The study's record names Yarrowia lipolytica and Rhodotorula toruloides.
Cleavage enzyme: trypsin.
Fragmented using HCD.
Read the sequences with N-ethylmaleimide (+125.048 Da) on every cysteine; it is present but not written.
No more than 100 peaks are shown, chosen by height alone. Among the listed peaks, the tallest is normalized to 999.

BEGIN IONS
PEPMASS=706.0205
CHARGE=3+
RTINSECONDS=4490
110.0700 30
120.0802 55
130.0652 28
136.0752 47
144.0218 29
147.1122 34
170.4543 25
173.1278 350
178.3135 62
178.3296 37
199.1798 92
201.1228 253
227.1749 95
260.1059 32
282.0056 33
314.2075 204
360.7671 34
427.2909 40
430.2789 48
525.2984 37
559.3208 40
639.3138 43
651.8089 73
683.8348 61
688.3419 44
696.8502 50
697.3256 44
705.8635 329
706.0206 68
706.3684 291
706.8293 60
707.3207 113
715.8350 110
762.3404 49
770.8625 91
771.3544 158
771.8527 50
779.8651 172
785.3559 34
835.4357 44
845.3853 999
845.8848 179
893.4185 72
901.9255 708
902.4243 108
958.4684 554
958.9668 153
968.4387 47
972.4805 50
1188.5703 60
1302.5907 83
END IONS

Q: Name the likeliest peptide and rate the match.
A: SIIIMQQNSEHFEEGVVR
Est. probability: 99%
Close rivals: none

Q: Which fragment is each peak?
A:
immonium H 110.0700
immonium F 120.0802
a2 173.1278
int. II-CO 199.1798
b2 201.1228
int. II 227.1749
int. MQ 260.1059
b3 314.2075
b4 427.2909
y4 430.2789
y5 559.3208
y16+++ 639.3138
y11++ 651.8089
precursor+++ 706.0206
y12++ 715.8350
b13-NH3++ 770.8625
y13-NH3++ 771.3544
y13-NH3++ isotope 771.8527
y13++ 779.8651
y7 835.4357
y14++ 845.3853
y14++ isotope 845.8848
y15-NH3++ 893.4185
y15++ 901.9255
y15++ isotope 902.4243
y16++ 958.4684
y16++ isotope 958.9668
y8 972.4805
y10 1188.5703
y11 1302.5907